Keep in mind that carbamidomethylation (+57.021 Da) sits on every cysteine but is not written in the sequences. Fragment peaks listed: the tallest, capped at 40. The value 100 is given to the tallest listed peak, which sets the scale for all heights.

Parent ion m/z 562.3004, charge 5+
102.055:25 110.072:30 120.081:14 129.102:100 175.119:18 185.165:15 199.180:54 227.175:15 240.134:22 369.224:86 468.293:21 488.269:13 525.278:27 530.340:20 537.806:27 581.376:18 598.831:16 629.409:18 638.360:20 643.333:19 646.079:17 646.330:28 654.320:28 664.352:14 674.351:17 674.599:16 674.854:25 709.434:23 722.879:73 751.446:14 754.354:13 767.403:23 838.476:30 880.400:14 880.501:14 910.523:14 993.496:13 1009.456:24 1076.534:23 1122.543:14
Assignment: LLVRGPDEPEEKPASDVHEQLVPPR
ID confidence: firm, 99%
Competing matches: none in contention
Chemical formula: C123H199N35O40
Precursor mass error: +1.5 ppm
Share of listed intensity explained: 50%
Backbone bonds with an ion: 13 of 24
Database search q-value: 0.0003
Protein match: Obscurin (OBSCN, Q5VST9)
Peak identities: 175.119 y1 +R, 369.224 y3 +PP, 468.293 y4 +V, 581.376 y5 +L, 709.434 y6 +Q, 838.476 y7 +E, 488.269 y8++ +H, 537.806 y9++ +V, 674.351 y12++ +ASD, 722.879 y13++ +P, 643.333 y17+++, 227.175 b2 +LL, 751.446 b7, 199.180 a2, 102.055 imm(E), 110.072 imm(H), 674.854 y12++ isotope

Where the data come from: This sample is of Homo sapiens origin. Sample details: material: right atrium biopsy; clinical group: mitral valve regurgitation; fraction: 6. Enzyme used for proteolysis: trypsin. Mass spectrometer Q Exactive, fragmentation HCD.